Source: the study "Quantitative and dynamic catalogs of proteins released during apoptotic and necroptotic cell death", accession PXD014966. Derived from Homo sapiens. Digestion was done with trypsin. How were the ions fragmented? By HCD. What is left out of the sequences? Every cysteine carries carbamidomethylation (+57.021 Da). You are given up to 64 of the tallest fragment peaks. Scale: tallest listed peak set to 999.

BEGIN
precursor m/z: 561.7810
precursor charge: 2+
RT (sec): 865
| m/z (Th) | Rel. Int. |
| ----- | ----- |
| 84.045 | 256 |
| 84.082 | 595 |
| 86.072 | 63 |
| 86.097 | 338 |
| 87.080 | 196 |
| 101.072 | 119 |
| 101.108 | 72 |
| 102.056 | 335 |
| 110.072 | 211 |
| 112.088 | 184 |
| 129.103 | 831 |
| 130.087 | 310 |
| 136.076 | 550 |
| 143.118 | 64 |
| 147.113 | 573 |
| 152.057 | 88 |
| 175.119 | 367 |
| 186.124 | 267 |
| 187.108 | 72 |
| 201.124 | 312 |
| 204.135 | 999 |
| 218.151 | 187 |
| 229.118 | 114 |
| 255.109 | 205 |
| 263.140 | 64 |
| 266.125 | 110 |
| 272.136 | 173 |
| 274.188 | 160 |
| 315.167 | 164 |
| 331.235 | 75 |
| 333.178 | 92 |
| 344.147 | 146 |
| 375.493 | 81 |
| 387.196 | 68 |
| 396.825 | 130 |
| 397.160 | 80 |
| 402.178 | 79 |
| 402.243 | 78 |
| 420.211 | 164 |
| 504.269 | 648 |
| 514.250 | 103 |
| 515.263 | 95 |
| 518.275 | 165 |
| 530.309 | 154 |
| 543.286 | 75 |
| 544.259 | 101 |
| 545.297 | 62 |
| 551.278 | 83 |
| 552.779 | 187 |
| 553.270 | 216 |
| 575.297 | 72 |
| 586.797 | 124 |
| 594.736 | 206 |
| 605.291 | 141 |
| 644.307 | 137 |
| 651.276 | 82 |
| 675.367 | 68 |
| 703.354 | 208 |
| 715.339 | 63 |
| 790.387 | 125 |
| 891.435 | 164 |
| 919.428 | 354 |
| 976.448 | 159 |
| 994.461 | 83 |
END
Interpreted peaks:
147.113,y1 +K
204.135,y2 +G
333.178,y3 +E
420.211,y4 +S
605.291,y6 +GQ
504.269,y9²⁺ +RFV
272.136,b2 +DR
518.275,b4 +FV
575.297,b5 +G
703.354,b6 +Q
790.387,b7 +S
919.428,b8 +E
976.448,b9 +G
129.103,y1-H2O
130.087,y1-NH3
186.124,y2-H2O
187.108,y2-NH3
315.167,y3-H2O
266.125,y5-NH3²⁺
255.109,b2-NH3
402.178,b3-NH3
891.435,a8
552.779,p-H2O²⁺
553.270,p-NH3²⁺
84.045,imm. E-H2O
84.082,imm. K-NH3
101.072,imm. Q
101.108,imm. K
102.056,imm. E
112.088,imm. R-NH3
Peptide candidates:
1. DRFVGQSEGK (prob. 99%)
Modifications: none
Chemical formula: C47H75N15O17
Precursor error: +0.8 ppm
Matched intensity: 63%
Bonds covered: 8 of 9
Measured neutral mass: 1121.547 Da
Order taken from the database: F3-V4